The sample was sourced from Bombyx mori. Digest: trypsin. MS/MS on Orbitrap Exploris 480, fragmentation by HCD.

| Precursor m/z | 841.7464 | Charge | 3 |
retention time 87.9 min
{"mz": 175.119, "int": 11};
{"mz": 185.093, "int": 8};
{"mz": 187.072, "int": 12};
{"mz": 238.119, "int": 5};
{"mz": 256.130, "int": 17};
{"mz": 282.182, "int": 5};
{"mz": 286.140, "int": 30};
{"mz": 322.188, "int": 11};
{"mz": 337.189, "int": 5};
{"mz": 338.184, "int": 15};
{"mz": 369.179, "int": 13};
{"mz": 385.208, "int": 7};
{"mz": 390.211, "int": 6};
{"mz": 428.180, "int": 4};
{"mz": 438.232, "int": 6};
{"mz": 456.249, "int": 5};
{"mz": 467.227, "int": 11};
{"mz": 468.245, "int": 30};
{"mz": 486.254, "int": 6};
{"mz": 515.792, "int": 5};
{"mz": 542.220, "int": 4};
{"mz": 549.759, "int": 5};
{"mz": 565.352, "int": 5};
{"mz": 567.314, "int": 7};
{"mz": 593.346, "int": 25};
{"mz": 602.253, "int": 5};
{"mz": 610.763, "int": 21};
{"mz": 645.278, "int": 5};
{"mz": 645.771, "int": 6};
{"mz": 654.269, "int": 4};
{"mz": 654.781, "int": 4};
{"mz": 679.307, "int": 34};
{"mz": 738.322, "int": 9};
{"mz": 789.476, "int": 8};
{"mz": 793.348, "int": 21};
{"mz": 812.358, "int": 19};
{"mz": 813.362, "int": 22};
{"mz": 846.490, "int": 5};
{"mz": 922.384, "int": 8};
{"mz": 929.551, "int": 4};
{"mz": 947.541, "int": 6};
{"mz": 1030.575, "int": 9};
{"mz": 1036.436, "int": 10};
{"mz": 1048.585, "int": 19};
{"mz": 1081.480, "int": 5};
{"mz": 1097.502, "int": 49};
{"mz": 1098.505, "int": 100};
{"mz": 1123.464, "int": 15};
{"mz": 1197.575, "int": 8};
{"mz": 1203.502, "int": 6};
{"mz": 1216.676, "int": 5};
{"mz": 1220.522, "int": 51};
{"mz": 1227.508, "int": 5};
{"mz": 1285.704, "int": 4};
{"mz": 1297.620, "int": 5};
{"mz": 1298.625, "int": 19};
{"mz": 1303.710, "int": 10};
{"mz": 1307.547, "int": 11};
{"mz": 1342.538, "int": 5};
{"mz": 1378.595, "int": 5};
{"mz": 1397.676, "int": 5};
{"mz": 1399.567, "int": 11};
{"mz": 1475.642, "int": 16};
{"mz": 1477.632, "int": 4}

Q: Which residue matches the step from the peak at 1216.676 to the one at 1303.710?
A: Observed 87.034, residue mass 87.032, matched to serine (S).

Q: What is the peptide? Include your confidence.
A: KFFGLPVGTTPASPSNENPDEYR [0.99]

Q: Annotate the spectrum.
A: 175.119 y1; 338.184 y2; 467.227 y3; 679.307 y5; 793.348 y6; 922.384 y7; 1036.436 y8; 1123.464 y9; 1220.522 y10; 610.763 y10++; 1307.547 y11; 1378.595 y12; 1475.642 y13; 738.322 y13++; 593.346 b5; 789.476 b7; 846.490 b8; 947.541 b9; 1048.585 b10; 1216.676 b12; 1303.710 b13; 1203.502 y10-NH3; 602.253 y10-NH3++; 645.278 y11-H2O++; 645.771 y11-NH3++; 337.189 b6-NH3++; 1030.575 b10-H2O; 515.792 b10-H2O++; 1285.704 b13-H2O; 565.352 a5; 185.093 internal SP; 238.119 internal PAS-H2O; 256.130 internal PAS; 428.180 internal PSNE; 456.249 internal PVGTT; 542.220 internal PSNEN

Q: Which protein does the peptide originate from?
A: Transferrin (692564, O97158), residues 246 to 268.

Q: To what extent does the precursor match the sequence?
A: Using the theoretical m/z of 841.7432, one obtains an error of +3.8 ppm.